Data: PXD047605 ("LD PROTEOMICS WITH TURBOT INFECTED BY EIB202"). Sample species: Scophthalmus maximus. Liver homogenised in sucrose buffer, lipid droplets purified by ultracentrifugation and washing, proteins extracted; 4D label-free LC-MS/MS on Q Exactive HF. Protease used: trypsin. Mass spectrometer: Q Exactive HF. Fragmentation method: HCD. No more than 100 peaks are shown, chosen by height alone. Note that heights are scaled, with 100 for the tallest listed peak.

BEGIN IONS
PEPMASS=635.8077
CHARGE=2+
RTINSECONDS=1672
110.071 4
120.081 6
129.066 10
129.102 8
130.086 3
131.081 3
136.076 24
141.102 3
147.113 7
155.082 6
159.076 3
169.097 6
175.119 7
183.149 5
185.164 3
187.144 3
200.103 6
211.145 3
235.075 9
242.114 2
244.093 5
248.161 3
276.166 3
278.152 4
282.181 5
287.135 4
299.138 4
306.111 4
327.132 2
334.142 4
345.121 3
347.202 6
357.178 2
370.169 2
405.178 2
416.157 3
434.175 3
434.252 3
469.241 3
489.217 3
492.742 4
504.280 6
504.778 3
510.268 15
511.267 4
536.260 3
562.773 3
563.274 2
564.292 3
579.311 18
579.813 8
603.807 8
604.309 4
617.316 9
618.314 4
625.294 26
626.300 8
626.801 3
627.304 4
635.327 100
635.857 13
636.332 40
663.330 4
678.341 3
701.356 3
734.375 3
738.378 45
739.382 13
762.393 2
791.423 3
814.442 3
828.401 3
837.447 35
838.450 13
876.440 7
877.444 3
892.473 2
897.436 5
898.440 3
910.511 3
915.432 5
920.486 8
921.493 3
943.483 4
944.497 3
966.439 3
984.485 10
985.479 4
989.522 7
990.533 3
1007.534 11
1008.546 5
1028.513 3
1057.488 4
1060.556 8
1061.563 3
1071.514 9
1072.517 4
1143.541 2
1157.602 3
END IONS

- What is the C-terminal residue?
  Arginine, written R.

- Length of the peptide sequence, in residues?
  12 residues long.

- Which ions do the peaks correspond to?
  y(1) 175.119
y(2) 276.166
y(3) 347.202
y(4) 510.268
y(5) 625.294
y(6) 738.378
y(7) 837.447
y(8) 984.485
y(8)++ 492.742
y(9) 1071.514
y(9)++ 536.260
b(2) 129.066
b(3) 200.103
b(4) 287.135
b(5) 434.175
y(8)-CH4SO 920.486
y(10)-H2O++ 562.773
b(5)-CH4SO 370.169
b(5)-H2O 416.157
b(6)-CH4SO 469.241
prec-CH4SO++ 603.807
internal AS-CO 131.081
internal AS 159.076
internal SM(ox) 235.075
internal ASM(ox) 306.111
internal SM(ox)V 334.142
internal ASM(ox)V 405.178
Y immonium 136.076
y(4) iso1 511.267
y(10)-H2O++ iso1 563.274
prec-CH4SO++ iso1 604.309
y(5) iso1 626.300
y(5) iso2 627.304
y(6) iso1 739.382
y(7) iso1 838.450
y(8)-CH4SO iso1 921.493
y(8) iso1 985.479
y(9) iso1 1072.517

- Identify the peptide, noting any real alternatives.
  GAASM(ox)VLDYATR (near certain, 99%)

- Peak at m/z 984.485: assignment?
  That peak, m/z 984.485, is y(8): the last 8 residues (MVLDYATR), charge 1+.

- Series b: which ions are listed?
  b2, b3, b4 and b5.